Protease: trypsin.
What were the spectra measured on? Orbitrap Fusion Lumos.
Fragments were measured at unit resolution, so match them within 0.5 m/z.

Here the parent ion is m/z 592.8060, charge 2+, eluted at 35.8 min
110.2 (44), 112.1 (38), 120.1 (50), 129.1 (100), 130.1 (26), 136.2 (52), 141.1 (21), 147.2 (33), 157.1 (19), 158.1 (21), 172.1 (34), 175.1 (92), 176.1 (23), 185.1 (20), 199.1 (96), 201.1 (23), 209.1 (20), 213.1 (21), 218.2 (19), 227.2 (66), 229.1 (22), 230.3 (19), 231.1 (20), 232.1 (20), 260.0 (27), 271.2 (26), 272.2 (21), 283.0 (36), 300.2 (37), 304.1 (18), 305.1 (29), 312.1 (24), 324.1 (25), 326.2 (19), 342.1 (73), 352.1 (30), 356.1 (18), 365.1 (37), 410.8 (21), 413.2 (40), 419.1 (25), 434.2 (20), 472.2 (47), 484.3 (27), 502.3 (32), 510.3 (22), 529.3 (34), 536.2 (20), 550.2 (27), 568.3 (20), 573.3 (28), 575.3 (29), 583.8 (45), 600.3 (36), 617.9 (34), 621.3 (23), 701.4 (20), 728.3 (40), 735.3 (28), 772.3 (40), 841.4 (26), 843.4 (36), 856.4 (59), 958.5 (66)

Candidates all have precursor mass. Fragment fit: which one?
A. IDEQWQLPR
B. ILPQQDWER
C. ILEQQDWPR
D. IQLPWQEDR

The peptide is ILEQQDWPR (C). Matches among the b and y ions: 4 for A, 6 for B, 9 for C and 4 for D.

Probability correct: 98%
Assignments: 199.1 is a2, 175.1 is y1, 227.2 is b2, 958.5 is y7, 583.8 is precursor-H2O^2, 573.3 is y4, 484.3 is b4, 158.1 is y1-NH3, 701.4 is y5, 209.1 is b2-H2O, 536.2 is y8^2, 157.1 is y1-H2O, 356.1 is b3